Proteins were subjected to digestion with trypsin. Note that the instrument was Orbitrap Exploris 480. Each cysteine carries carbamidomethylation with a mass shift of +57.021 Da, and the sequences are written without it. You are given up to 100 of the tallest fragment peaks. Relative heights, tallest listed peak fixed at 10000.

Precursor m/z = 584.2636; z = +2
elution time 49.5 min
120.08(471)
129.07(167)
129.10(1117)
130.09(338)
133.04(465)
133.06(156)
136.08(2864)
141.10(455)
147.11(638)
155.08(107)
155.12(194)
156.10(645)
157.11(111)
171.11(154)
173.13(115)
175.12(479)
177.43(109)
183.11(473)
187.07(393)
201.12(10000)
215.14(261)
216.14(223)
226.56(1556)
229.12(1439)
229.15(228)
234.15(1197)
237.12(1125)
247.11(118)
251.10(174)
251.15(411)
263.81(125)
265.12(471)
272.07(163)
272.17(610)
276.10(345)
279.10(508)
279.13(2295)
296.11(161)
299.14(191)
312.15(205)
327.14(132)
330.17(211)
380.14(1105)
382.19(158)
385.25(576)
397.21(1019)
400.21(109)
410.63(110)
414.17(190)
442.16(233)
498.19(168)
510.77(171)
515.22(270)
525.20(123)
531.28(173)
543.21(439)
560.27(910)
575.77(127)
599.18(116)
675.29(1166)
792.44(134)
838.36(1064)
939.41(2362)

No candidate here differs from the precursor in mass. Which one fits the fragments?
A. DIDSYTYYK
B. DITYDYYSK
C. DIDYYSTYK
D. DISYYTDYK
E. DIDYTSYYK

B fits best.

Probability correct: 0.99
Fragment ions: 129.10 y1-H2O, 130.09 y1-NH3, 136.08 Y immonium, 147.11 y1, 201.12 a2, 215.14 int IT, 216.14 y2-H2O, 229.12 b2, 234.15 y2, 237.12 int TY-CO, 247.11 int TY-H2O, 251.10 int YS, 265.12 int TY, 279.10 int YD, 299.14 int YY-CO, 312.15 b3-H2O, 327.14 int YY, 330.17 b3, 380.14 int TYD, 397.21 y3, 414.17 int YYS, 543.21 int TYDY, 560.27 y4, 675.29 y5, 838.36 y6, 939.41 y7